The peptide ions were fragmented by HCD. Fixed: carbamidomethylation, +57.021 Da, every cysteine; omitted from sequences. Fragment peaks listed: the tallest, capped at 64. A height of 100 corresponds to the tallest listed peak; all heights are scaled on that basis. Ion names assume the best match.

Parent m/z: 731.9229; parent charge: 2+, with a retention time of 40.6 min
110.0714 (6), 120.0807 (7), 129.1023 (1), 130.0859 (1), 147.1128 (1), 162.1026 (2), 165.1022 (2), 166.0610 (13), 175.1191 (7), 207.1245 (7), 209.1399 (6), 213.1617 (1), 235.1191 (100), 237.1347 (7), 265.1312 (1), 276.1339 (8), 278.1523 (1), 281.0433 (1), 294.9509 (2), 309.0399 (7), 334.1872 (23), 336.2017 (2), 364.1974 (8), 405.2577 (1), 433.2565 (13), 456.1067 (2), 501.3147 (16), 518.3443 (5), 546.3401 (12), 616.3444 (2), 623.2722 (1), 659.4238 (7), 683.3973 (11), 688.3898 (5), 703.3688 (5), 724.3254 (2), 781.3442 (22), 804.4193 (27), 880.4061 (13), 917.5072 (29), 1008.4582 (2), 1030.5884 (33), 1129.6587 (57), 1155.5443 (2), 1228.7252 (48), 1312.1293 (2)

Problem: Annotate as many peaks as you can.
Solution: imm H 110.0714, y1 175.1191, a2 207.1245, internal-HV-CO 209.1399, internal-VL 213.1617, b2 235.1191, internal-HV 237.1347, b3 334.1872, internal-HVV 336.2017, a4 405.2577, b4 433.2565, y4 501.3147, a5 518.3443, b5 546.3401, y5 616.3444, b6 659.4238, y12^2+ 683.3973, y6 703.3688, y7 804.4193, y8 917.5072, y9 1030.5884, y10 1129.6587, y11 1228.7252

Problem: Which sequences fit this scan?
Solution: {"PHVVLLTSDNVIR": "99%"}

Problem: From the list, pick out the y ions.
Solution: y1, y4, y5, y6, y7, y8, y9, y10, y11 and y12.

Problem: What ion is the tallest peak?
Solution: Ion: b2. m/z: 235.1191. Corresponds to the first 2 residues (PH), charge 1+.

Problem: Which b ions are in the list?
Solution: b2, b3, b4, b5 and b6.